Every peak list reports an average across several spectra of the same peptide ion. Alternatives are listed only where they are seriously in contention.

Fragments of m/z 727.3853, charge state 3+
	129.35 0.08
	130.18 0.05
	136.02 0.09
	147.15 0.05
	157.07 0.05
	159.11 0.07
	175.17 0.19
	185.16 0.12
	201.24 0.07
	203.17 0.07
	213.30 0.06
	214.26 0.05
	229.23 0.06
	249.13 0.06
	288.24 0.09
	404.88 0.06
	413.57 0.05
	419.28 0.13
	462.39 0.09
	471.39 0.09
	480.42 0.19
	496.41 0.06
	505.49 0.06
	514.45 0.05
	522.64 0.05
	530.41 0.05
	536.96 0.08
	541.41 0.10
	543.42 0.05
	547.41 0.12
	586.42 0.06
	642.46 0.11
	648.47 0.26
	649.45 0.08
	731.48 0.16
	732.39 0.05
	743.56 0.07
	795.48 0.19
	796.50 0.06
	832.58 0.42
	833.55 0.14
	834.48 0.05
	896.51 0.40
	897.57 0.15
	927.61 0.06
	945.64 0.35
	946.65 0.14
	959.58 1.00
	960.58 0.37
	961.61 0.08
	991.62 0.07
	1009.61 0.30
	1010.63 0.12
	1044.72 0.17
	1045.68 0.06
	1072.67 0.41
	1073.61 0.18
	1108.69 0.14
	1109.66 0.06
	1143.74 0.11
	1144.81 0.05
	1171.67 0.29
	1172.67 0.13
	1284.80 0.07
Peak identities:
175.17  y1
288.24  y2
419.28  y3
547.41  y4
648.47  y5
795.48  y6
896.51  y7
1009.61  y8
505.49  y8++
1108.69  y9
136.02  b2++
541.41  b5
642.46  b6
743.56  b7
959.58  b9
480.42  b9++
1072.67  b10
536.96  b10++
1171.67  b11
586.42  b11++
1284.80  b12
530.41  y4-NH3
991.62  y8-H2O
471.39  b9-H2O++
1143.74  a11
649.45  y5 iso1
796.50  y6 iso1
897.57  y7 iso1
960.58  b9 iso1
1010.63  y8 iso1
1073.61  b10 iso1
1109.66  y9 iso1
1172.67  b11 iso1
Best candidate: LRDGVTTTDIVLTM(ox)TQMLR (0.99)
Modified residues: oxidation on M14 | Chemical formula: C91H162N26O31S2 | Calculated mass: 2179.1341 Da | Share of listed intensity explained: 67% | Backbone bonds with an ion: 14 of 18

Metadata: Organism: Zea mays. Peptide fragmentation: HCD. Fragments were measured at unit resolution, so match them within 0.5 m/z.